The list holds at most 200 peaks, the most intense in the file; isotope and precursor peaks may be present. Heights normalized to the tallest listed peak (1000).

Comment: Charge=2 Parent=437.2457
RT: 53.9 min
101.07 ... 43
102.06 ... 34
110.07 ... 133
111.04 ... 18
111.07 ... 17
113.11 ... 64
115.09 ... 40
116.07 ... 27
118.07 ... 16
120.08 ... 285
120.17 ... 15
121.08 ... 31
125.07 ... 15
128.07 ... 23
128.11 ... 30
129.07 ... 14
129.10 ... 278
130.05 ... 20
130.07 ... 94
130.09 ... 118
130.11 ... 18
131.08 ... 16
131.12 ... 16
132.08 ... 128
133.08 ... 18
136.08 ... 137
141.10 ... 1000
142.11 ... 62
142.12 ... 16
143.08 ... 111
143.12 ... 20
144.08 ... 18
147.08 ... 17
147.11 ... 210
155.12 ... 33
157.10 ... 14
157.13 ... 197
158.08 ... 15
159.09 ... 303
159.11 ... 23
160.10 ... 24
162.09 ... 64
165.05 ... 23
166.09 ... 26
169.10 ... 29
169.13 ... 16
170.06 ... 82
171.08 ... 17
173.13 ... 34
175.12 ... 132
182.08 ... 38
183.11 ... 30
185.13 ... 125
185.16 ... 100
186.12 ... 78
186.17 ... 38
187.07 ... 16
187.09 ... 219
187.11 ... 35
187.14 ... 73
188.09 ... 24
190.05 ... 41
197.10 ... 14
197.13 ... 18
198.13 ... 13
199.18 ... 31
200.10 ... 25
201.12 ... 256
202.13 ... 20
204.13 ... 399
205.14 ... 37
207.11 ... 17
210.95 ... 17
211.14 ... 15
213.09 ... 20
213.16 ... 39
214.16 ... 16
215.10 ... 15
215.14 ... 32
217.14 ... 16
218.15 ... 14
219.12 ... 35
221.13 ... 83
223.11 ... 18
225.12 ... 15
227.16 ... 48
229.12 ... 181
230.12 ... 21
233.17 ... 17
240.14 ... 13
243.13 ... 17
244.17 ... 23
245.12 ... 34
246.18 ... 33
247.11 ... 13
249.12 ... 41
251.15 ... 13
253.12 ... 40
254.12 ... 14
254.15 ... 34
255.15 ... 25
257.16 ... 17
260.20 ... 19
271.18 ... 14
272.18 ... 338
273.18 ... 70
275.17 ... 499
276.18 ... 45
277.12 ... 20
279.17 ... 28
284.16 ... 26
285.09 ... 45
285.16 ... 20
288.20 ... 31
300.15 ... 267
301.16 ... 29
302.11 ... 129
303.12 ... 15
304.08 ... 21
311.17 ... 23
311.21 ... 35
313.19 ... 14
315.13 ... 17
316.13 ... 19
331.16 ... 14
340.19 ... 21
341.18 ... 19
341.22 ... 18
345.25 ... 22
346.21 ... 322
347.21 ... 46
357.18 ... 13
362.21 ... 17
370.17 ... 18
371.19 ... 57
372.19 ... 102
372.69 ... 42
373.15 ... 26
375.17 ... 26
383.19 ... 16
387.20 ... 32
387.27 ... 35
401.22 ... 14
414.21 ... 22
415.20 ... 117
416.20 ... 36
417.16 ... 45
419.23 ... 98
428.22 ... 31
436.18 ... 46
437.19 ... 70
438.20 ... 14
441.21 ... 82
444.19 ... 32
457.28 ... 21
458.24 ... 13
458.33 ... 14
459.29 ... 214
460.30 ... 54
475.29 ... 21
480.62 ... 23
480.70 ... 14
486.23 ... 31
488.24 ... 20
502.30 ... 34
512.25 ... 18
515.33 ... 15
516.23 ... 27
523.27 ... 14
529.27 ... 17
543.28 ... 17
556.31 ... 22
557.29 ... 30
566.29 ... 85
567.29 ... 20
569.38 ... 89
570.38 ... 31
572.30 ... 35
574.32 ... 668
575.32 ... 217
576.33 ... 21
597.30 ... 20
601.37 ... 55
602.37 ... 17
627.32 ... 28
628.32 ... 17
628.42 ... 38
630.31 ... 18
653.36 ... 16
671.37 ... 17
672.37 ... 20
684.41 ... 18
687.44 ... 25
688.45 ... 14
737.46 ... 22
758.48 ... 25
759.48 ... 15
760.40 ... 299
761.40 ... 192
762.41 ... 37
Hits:
- LWDLAAGK (prob. 0.99)
Mods: none | Formula: C41H64N10O11 | Matched intensity: 40% | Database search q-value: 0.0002
Explained peaks:
mz,ion
129.10,y1-H2O
130.09,y1-NH3
147.11,y1
159.09,imm(W)
160.10,imm(W) isotope
186.12,y2-H2O
187.11,y2-NH3
200.10,internal-AAG
204.13,y2
205.14,y2 isotope
257.16,y3-H2O
272.18,a2
273.18,a2 isotope
275.17,y3
276.18,y3 isotope
313.19,internal-LAAG
346.21,y4
347.21,y4 isotope
371.19,internal-DLAA
372.19,y7-NH3++
372.69,y7-NH3++ isotope
387.20,a3
415.20,b3
416.20,b3 isotope
459.29,y5
460.30,y5 isotope
486.23,internal-WDLA
556.31,y6-H2O
557.29,y6-NH3
574.32,y6
575.32,y6 isotope
576.33,y6 2nd isotope
760.40,y7
761.40,y7 isotope
762.41,y7 2nd isotope

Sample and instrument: Source organism: Drosophila melanogaster. Cleaved with trypsin. Acquisition: HCD on Q Exactive.